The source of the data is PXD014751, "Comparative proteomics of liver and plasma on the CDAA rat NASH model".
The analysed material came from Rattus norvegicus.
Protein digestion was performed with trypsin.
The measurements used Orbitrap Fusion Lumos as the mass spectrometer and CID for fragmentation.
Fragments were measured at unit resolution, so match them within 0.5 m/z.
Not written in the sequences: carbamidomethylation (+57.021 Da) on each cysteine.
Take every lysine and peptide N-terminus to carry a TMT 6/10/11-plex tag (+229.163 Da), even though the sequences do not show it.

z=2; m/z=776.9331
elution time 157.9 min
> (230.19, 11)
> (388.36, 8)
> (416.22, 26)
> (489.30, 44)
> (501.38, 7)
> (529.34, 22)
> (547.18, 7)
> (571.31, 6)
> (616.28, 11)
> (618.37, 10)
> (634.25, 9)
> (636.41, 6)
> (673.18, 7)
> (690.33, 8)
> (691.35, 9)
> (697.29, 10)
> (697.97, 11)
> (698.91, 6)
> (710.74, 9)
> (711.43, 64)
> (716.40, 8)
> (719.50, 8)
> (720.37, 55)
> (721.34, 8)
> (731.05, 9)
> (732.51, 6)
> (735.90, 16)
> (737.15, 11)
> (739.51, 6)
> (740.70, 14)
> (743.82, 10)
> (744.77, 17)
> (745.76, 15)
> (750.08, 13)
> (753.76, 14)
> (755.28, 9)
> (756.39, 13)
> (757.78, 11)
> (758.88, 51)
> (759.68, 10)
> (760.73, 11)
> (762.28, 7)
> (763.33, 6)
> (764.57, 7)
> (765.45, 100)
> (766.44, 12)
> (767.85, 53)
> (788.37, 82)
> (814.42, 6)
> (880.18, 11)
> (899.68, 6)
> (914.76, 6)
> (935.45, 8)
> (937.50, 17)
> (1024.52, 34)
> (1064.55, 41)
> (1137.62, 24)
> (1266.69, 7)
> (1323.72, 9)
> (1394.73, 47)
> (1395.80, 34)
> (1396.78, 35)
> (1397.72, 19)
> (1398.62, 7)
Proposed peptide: GELSGDFEKL
Conf.: 99%
Monoisotopic mass: 1551.8550 Da
Precursor mass error: -2.2 ppm
Explained intensity: 48%
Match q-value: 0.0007
Neutral mass: 1551.852 Da
Order taken from the database: G5-D6
Explained peaks: 489.30 -> y(2), 618.37 -> y(3), 765.45 -> y(4), 937.50 -> y(6), 1024.52 -> y(7), 1137.62 -> y(8), 1266.69 -> y(9), 416.22 -> b(2), 529.34 -> b(3), 616.28 -> b(4), 788.37 -> b(6), 935.45 -> b(7), 1064.55 -> b(8), 711.43 -> b(9)^2, 388.36 -> a(2), 501.38 -> a(3), 767.85 -> p-H2O^2, 766.44 -> y(4) iso1